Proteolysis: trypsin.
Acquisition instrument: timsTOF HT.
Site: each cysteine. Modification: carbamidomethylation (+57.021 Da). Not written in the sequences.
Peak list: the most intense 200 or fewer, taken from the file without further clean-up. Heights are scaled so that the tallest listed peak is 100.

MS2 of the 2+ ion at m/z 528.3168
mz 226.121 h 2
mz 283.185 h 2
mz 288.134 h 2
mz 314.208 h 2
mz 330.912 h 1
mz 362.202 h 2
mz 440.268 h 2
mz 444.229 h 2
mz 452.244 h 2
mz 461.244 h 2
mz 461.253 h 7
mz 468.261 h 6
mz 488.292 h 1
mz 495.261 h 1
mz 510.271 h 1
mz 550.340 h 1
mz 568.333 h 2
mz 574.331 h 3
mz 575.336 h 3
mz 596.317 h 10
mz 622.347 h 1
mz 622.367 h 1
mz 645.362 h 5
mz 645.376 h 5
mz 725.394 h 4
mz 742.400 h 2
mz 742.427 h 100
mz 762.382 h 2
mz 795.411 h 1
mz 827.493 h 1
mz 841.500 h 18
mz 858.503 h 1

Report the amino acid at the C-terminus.
It is lysine (K).

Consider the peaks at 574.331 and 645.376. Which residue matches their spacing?
A difference of 71.045 is observed; it matches alanine (A), residue mass 71.037.

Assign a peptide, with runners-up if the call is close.
TLVPALWQK
Reliability: secure

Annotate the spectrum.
[(742.43, "y6"), (841.50, "y7"), (596.32, "int PALWQ"), (461.25, "y3"), (468.26, "int PALW"), (645.38, "y5"), (725.39, "y6-NH3"), (574.33, "y4"), (444.23, "y3-NH3"), (314.21, "b3")]

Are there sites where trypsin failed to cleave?
No missed sites.

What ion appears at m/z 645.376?
The peak at m/z 645.376 comes from y5, that is, the last 5 residues (ALWQK), charge 1+.

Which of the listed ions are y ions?
y3, y4, y5, y6 and y7.